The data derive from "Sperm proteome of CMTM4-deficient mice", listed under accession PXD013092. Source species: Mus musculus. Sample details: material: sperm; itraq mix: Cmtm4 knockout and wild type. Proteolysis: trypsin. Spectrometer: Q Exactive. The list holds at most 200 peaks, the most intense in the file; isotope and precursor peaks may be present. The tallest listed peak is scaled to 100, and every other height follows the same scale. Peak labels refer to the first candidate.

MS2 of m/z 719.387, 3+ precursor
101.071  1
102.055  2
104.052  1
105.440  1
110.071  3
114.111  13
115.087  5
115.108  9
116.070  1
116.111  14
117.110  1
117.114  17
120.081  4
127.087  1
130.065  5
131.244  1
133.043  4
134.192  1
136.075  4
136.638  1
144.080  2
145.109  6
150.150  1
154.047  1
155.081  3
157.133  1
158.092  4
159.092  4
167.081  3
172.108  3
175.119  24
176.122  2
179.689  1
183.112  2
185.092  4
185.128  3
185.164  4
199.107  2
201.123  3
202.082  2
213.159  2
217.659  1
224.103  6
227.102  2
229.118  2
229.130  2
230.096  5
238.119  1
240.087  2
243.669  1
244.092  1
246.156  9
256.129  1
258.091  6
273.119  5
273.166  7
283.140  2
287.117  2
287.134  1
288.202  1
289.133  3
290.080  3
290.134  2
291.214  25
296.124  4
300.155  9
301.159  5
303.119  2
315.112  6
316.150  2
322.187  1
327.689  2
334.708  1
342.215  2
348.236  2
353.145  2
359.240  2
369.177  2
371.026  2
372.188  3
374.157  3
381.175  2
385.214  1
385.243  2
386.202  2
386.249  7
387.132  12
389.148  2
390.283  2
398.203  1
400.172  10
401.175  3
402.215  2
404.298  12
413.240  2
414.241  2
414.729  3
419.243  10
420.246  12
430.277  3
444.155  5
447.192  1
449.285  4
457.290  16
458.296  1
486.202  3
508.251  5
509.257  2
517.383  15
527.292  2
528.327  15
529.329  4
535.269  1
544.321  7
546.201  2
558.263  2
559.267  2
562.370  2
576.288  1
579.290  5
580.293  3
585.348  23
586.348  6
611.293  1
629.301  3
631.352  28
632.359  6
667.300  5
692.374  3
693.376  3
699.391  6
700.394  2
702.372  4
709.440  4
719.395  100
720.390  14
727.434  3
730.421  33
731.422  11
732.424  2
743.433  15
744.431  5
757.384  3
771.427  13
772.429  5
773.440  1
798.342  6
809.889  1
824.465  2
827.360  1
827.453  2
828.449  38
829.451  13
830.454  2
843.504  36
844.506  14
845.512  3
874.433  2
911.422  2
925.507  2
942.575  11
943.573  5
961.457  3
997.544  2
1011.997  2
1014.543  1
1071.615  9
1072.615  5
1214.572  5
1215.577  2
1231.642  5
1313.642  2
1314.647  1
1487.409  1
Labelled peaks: 101.071 (Imm-Q) | 102.055 (Imm-E) | 114.111 (reporter ion) | 115.108 (reporter ion) | 116.111 (reporter ion) | 117.110 (reporter ion) | 117.114 (reporter ion) | 127.087 (GP-CO internal) | 133.043 (Imm-C(cam)) | 145.109 (tag ion) | 155.081 (GP internal) | 157.133 (LA-CO internal) | 158.092 (y1-NH3+) | 159.092 (Imm-W) | 175.119 (y1+) | 176.122 (y1+ 13C) | 185.128 (LA internal) | 185.164 (VL-CO internal) | 201.123 (EV-CO internal) | 202.082 (SN internal) | 213.159 (VL internal) | 229.118 (EV internal) | 229.130 (y2-NH3+) | 230.096 (PC(+57.02)-CO internal) | 246.156 (y2+) | 258.091 (PC(+57.02) internal) | 273.119 (SNA internal) | 273.166 (b1+) | 290.080 (C(+57.02)E internal) | 315.112 (GPC(+57.02) internal) | 342.215 (y3-NH3+) | 359.240 (y3+) | 372.188 (VSNA internal) | 386.202 (SNAL internal) | 386.249 (b2+) | 387.132 (PC(+57.02)E internal) | 389.148 (C(+57.02)EV internal) | 430.277 (y4+) | 444.155 (GPC(+57.02)E internal) | 457.290 (b3+) | 458.296 (b3+ 13C) | 486.202 (PC(+57.02)EV internal) | 527.292 (y5-NH3+) | 528.327 (b4+) | 529.329 (b4+ 13C) | 544.321 (y5+) | 585.348 (b5+) | 586.348 (b5+ 13C) | 631.352 (y6+) | 632.359 (y6+ 13C) | 730.421 (y7+) | 731.422 (y7+ 13C) | 732.424 (y7+ 13C2) | 743.433 (a6+) | 744.431 (a6+ 13C) | 771.427 (b6+) | 772.429 (b6+ 13C) | 828.449 (b7+) | 829.451 (b7+ 13C) | 830.454 (b7+ 13C2) | 843.504 (y8+) | 844.506 (y8+ 13C) | 845.512 (y8+ 13C2) | 925.507 (b8+) | 942.575 (y9+) | 943.573 (y9+ 13C) | 1071.615 (y10+) | 1072.615 (y10+ 13C) | 1214.572 (b10+) | 1215.577 (b10+ 13C) | 1231.642 (y11+) | 1313.642 (b11+) | 1314.647 (b11+ 13C)
Interpretation: (+144.10)-QLAAGWGPC(+57.02)EVLVSNALAR
Confidence: confident, 99%
Modifications: an iTRAQ 4-plex tag on the N-terminus and carbamidomethylation on C9
Explained intensity: 57%
Protein's organism: Mus musculus